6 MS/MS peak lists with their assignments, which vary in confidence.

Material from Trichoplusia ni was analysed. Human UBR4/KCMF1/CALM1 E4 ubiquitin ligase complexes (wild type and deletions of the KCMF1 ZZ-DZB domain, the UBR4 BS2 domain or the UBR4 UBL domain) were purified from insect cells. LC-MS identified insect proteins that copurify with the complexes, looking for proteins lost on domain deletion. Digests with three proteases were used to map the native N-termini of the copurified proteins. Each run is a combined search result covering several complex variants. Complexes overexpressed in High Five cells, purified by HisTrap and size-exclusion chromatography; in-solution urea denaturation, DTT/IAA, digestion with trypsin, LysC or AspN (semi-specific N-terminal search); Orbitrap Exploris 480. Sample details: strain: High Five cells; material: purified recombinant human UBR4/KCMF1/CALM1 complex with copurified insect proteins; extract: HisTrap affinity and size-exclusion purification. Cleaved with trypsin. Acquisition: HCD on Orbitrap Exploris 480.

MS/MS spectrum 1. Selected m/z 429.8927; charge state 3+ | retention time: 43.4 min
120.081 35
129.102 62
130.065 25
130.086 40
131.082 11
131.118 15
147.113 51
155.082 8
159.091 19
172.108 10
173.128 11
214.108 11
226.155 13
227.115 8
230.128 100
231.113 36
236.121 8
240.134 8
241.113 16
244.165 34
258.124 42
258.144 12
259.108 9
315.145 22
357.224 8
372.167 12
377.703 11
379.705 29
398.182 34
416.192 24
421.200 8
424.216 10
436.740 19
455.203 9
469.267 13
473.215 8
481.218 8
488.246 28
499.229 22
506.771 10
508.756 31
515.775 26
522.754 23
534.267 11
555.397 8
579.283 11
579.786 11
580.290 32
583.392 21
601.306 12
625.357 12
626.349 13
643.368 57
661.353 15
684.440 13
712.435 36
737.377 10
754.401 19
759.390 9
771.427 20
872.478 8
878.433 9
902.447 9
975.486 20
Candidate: QFGT[Dehydrated]TQGRWPK
Match probability: 90%
Fragment annotation:
120.081 35 imm F
129.102 62 y1-H2O
130.065 25 unknown
130.086 40 y1-NH3
131.082 11 unknown
131.118 15 unknown
147.113 51 y1
155.082 8 unknown
159.091 19 imm W
172.108 10 unknown
173.128 11 unknown
214.108 11 unknown
226.155 13 y2-H2O
227.115 8 unknown
230.128 100 unknown
231.113 36 unknown
236.121 8 unknown
240.134 8 unknown
241.113 16 unknown
244.165 34 y2
258.124 42 b2-H2O
258.144 12 unknown
259.108 9 b2-NH3
315.145 22 b3-H2O
357.224 8 unknown
372.167 12 unknown
377.703 11 y6-NH3 2+
379.705 29 unknown
398.182 34 b4-H2O
416.192 24 b4
421.200 8 b8-NH3 2+
424.216 10 prec-NH3 3+
436.740 19 y7 2+
455.203 9 unknown
469.267 13 unknown
473.215 8 unknown
481.218 8 unknown
488.246 28 unknown
499.229 22 b5-H2O
506.771 10 y9 2+
508.756 31 unknown
515.775 26 unknown
522.754 23 b9 2+
534.267 11 unknown
555.397 8 unknown
579.283 11 unknown
579.786 11 unknown
580.290 32 unknown
583.392 21 unknown
601.306 12 unknown
625.357 12 unknown
626.349 13 unknown
643.368 57 y5
661.353 15 unknown
684.440 13 unknown
712.435 36 unknown
737.377 10 unknown
754.401 19 y6-NH3
759.390 9 unknown
771.427 20 y6
872.478 8 y7
878.433 9 unknown
902.447 9 unknown
975.486 20 unknown

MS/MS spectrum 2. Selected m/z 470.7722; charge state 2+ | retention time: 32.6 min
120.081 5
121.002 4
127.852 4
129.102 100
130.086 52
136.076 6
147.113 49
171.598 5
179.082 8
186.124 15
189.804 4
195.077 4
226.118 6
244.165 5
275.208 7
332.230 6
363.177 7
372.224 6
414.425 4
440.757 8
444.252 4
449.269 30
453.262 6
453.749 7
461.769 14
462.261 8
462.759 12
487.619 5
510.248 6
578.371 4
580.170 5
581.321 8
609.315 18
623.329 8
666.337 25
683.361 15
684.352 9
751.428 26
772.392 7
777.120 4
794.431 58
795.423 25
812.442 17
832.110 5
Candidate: [Carbamyl]-YRFVGKK
Match probability: 75%
Next best: something else [25%]
Fragment annotation:
120.081 5 imm F
121.002 4 unknown
127.852 4 unknown
129.102 100 y1-H2O
130.086 52 y1-NH3
136.076 6 imm Y
147.113 49 y1
171.598 5 unknown
179.082 8 a1
186.124 15 internal GK
189.804 4 unknown
195.077 4 unknown
226.118 6 unknown
244.165 5 unknown
275.208 7 y2
332.230 6 y3
363.177 7 b2
372.224 6 unknown
414.425 4 unknown
440.757 8 unknown
444.252 4 unknown
449.269 30 unknown
453.262 6 unknown
453.749 7 unknown
461.769 14 prec-H2O 2+
462.261 8 prec-NH3 2+
462.759 12 unknown
487.619 5 unknown
510.248 6 b3
578.371 4 y5
580.170 5 unknown
581.321 8 a4
609.315 18 b4
623.329 8 unknown
666.337 25 b5
683.361 15 unknown
684.352 9 unknown
751.428 26 unknown
772.392 7 unknown
777.120 4 unknown
794.431 58 b6
795.423 25 unknown
812.442 17 unknown
832.110 5 unknown

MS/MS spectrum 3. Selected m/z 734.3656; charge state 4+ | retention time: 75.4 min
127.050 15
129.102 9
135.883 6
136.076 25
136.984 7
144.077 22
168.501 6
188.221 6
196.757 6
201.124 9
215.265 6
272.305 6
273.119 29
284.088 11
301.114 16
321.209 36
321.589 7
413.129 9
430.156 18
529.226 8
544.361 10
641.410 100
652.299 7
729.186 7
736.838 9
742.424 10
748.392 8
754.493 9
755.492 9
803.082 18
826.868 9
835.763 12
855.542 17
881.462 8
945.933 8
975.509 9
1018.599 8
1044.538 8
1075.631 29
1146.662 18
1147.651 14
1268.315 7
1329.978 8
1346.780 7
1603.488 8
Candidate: [Carbamidomethyl]-NEEVYGVHSTYDHSLAGYTLPLQRK
Match probability: 65%
Next best: NE[Carbamidomethyl]EVYGVHSTYDHSLAGYTLPLQRK [5%]; something else [30%]
Fragment annotation (best match):
127.050 15 unknown
129.102 9 y1-H2O
135.883 6 unknown
136.076 25 imm Y
136.984 7 unknown
144.077 22 a1
168.501 6 unknown
188.221 6 unknown
196.757 6 unknown
201.124 9 internal SL
215.265 6 unknown
272.305 6 unknown
273.119 29 a2
284.088 11 b2-NH3
301.114 16 b2
321.209 36 y5 2+
321.589 7 unknown
413.129 9 b3-NH3
430.156 18 b3
529.226 8 b4
544.361 10 y4
641.410 100 y5
652.299 7 unknown
729.186 7 unknown
736.838 9 unknown
742.424 10 y13 2+
748.392 8 y20 3+
754.493 9 y6
755.492 9 unknown
803.082 18 unknown
826.868 9 unknown
835.763 12 y22 3+
855.542 17 y7
881.462 8 y15 2+
945.933 8 unknown
975.509 9 y17 2+
1018.599 8 y8
1044.538 8 unknown
1075.631 29 y9
1146.662 18 y10
1147.651 14 unknown
1268.315 7 unknown
1329.978 8 unknown
1346.780 7 y12
1603.488 8 unknown

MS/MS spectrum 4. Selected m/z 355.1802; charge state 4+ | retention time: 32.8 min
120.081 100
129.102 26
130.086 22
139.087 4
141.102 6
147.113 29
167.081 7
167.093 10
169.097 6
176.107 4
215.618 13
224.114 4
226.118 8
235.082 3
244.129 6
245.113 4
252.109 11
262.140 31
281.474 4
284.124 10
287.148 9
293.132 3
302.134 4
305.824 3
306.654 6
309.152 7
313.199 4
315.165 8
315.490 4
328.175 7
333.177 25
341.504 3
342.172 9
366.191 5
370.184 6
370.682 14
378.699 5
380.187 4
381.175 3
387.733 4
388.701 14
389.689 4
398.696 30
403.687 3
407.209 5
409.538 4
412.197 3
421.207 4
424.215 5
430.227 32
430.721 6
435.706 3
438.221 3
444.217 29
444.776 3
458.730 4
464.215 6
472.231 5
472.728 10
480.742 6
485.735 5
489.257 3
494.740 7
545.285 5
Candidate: [Carbamidomethyl]-FGHGRFQTPADK
Match probability: 65%
Next best: FGH[Carbamidomethyl]GRFQTPADK [5%]; something else [30%]
Fragment annotation (best match):
120.081 100 imm F
129.102 26 y1-H2O
130.086 22 y1-NH3
139.087 4 unknown
141.102 6 internal PA-CO
147.113 29 y1
167.081 7 unknown
167.093 10 y3 2+
169.097 6 internal PA
176.107 4 unknown
215.618 13 y4 2+
224.114 4 unknown
226.118 8 unknown
235.082 3 unknown
244.129 6 y2-H2O
245.113 4 y2-NH3
252.109 11 internal GHG
262.140 31 y2
281.474 4 unknown
284.124 10 internal PAD
287.148 9 unknown
293.132 3 unknown
302.134 4 unknown
305.824 3 unknown
306.654 6 b5 2+
309.152 7 unknown
313.199 4 unknown
315.165 8 y3-H2O
315.490 4 unknown
328.175 7 unknown
333.177 25 y3
341.504 3 unknown
342.172 9 unknown
366.191 5 unknown
370.184 6 unknown
370.682 14 unknown
378.699 5 unknown
380.187 4 b6 2+
381.175 3 unknown
387.733 4 unknown
388.701 14 unknown
389.689 4 unknown
398.696 30 unknown
403.687 3 unknown
407.209 5 unknown
409.538 4 unknown
412.197 3 unknown
421.207 4 unknown
424.215 5 unknown
430.227 32 y4
430.721 6 unknown
435.706 3 b7-NH3 2+
438.221 3 unknown
444.217 29 b7 2+
444.776 3 unknown
458.730 4 unknown
464.215 6 unknown
472.231 5 unknown
472.728 10 unknown
480.742 6 unknown
485.735 5 b8-H2O 2+
489.257 3 internal GRFQ
494.740 7 b8 2+
545.285 5 unknown

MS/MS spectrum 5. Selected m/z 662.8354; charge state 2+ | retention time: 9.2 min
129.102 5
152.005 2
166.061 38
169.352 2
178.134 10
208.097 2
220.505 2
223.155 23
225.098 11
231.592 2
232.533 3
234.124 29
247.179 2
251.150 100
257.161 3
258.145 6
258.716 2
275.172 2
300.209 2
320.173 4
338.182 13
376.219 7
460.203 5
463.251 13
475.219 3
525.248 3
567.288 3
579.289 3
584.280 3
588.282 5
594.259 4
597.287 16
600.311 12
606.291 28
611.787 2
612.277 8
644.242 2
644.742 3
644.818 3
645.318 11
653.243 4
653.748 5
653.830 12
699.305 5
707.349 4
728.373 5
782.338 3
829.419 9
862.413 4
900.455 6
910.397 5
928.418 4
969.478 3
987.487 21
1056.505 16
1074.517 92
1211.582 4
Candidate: LHSSATQHSTQK
Match probability: 99%
Fragment annotation:
129.102 5 y1-H2O
152.005 2 unknown
166.061 38 unknown
169.352 2 unknown
178.134 10 unknown
208.097 2 unknown
220.505 2 unknown
223.155 23 a2
225.098 11 internal HS
231.592 2 unknown
232.533 3 unknown
234.124 29 unknown
247.179 2 unknown
251.150 100 b2
257.161 3 y2-H2O
258.145 6 y2-NH3
258.716 2 unknown
275.172 2 y2
300.209 2 unknown
320.173 4 b3-H2O
338.182 13 b3
376.219 7 y3
460.203 5 unknown
463.251 13 y4
475.219 3 unknown
525.248 3 unknown
567.288 3 unknown
579.289 3 b6-H2O
584.280 3 unknown
588.282 5 unknown
594.259 4 unknown
597.287 16 y11-H2O 2+
600.311 12 y5
606.291 28 y11 2+
611.787 2 unknown
612.277 8 unknown
644.242 2 unknown
644.742 3 unknown
644.818 3 unknown
645.318 11 unknown
653.243 4 unknown
653.748 5 unknown
653.830 12 prec-H2O 2+
699.305 5 unknown
707.349 4 b7-H2O
728.373 5 y6
782.338 3 unknown
829.419 9 y7
862.413 4 b8
900.455 6 y8
910.397 5 unknown
928.418 4 unknown
969.478 3 y9-H2O
987.487 21 y9
1056.505 16 y10-H2O
1074.517 92 y10
1211.582 4 y11

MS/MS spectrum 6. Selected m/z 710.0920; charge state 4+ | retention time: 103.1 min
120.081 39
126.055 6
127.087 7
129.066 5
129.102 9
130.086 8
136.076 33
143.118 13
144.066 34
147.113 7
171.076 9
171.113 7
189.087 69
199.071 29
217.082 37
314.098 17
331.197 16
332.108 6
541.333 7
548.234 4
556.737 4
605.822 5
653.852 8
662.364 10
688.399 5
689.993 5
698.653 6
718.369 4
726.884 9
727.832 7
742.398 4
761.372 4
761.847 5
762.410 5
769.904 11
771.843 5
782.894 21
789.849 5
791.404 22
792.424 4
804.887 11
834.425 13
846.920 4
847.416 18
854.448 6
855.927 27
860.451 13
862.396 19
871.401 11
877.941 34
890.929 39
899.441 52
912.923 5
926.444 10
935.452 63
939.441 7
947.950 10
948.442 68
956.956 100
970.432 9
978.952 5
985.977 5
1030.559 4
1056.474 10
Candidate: EYSHEHLESILDSYTGIGDFPLPSK with an M+3 precursor
Match probability: 90%
Fragment annotation:
120.081 39 imm F
126.055 6 unknown
127.087 7 unknown
129.066 5 unknown
129.102 9 y1-H2O
130.086 8 y1-NH3
136.076 33 imm Y
143.118 13 unknown
144.066 34 unknown
147.113 7 y1
171.076 9 unknown
171.113 7 unknown
189.087 69 unknown
199.071 29 unknown
217.082 37 unknown
314.098 17 unknown
331.197 16 y3
332.108 6 unknown
541.333 7 y5
548.234 4 unknown
556.737 4 b9 2+
605.822 5 unknown
653.852 8 unknown
662.364 10 unknown
688.399 5 y6
689.993 5 unknown
698.653 6 unknown
718.369 4 unknown
726.884 9 unknown
727.832 7 unknown
742.398 4 unknown
761.372 4 unknown
761.847 5 b13-H2O 2+
762.410 5 unknown
769.904 11 unknown
771.843 5 unknown
782.894 21 unknown
789.849 5 unknown
791.404 22 unknown
792.424 4 unknown
804.887 11 unknown
834.425 13 unknown
846.920 4 unknown
847.416 18 unknown
854.448 6 unknown
855.927 27 unknown
860.451 13 y8
862.396 19 unknown
871.401 11 unknown
877.941 34 unknown
890.929 39 unknown
899.441 52 unknown
912.923 5 unknown
926.444 10 unknown
935.452 63 unknown
939.441 7 unknown
947.950 10 unknown
948.442 68 unknown
956.956 100 unknown
970.432 9 unknown
978.952 5 b17-H2O 2+
985.977 5 unknown
1030.559 4 y10
1056.474 10 unknown